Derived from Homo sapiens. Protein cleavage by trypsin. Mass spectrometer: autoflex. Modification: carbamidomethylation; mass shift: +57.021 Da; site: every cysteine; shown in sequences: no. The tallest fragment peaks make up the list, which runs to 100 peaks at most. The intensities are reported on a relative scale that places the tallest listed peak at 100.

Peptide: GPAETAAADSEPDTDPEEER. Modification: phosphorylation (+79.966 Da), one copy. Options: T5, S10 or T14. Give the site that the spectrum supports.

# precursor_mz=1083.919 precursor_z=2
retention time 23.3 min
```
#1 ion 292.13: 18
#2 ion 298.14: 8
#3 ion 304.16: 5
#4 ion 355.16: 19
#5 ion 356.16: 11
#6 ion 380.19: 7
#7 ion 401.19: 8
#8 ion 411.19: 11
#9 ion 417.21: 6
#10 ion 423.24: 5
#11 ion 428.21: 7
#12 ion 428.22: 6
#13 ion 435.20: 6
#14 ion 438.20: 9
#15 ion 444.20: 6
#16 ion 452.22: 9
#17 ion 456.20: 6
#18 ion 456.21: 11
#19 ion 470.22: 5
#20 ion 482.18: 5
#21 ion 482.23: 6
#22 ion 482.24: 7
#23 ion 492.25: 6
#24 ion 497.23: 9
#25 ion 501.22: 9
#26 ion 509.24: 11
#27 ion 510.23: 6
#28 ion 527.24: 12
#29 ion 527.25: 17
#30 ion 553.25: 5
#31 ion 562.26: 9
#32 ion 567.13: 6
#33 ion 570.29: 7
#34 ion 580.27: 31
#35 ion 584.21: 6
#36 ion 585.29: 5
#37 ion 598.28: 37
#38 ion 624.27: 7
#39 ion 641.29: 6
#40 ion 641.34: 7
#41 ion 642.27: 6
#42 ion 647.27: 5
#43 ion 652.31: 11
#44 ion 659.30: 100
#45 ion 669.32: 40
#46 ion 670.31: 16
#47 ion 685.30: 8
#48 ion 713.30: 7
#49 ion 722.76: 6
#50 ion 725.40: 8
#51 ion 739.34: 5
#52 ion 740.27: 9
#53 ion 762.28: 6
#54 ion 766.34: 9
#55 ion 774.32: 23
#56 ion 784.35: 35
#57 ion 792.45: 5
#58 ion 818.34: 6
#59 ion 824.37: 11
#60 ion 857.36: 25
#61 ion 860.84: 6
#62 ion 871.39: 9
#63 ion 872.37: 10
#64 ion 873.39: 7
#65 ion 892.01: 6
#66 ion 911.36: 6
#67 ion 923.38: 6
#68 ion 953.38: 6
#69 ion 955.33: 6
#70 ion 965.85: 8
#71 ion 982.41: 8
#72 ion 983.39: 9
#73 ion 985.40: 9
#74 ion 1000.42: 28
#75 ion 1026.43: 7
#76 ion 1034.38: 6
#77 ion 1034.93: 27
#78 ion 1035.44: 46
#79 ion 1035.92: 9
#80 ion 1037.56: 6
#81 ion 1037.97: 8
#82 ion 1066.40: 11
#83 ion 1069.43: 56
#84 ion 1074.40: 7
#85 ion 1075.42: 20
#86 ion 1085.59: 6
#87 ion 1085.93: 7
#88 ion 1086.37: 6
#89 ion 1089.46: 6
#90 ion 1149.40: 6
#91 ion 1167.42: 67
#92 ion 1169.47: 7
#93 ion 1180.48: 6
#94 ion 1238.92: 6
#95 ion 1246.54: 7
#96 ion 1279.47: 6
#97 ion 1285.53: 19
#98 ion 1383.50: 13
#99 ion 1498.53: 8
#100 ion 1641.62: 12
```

Site = T14; peptide = GPAETAAADSEPDT(ph)DPEEER. ion(s): b10 at 871.39, b11 at 1000.42 and y9 at 1167.42 | fits: T14 | does not fit: S10. A fit to b7 at 598.28, b8 at 669.32 and y9 at 1167.42 is obtained with T14 and not with T5.

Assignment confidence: 0.98
Fragment annotation: 304.16 y2 +ER | 562.26 y4 +EE | 659.30 y5 +P | 774.32 y6 +D | 955.33 y7 +T(ph) | 1167.42 y9 +PD | 1383.50 y11 +SE | 1498.53 y12 +D | 355.16 b4 | 456.21 b5 +T | 527.25 b6 +A | 598.28 b7 +A | 669.32 b8 +A | 784.35 b9 +D | 871.39 b10 +S | 1000.42 b11 +E | 641.29 y5-H2O | 642.27 y5-NH3 | 857.36 y7-H3PO4 | 1069.43 y9-H3PO4 | 1149.40 y9-H2O | 1285.53 y11-H3PO4 | 438.20 b5-H2O | 509.24 b6-H2O | 580.27 b7-H2O | 766.34 b9-H2O | 982.41 b11-H2O | 428.22 a5 | 570.29 a7 | 1034.93 precursor-H3PO4++ | 1075.42 precursor-NH3++ | 298.14 int(PAE) | 1035.44 precursor-H3PO4++ iso1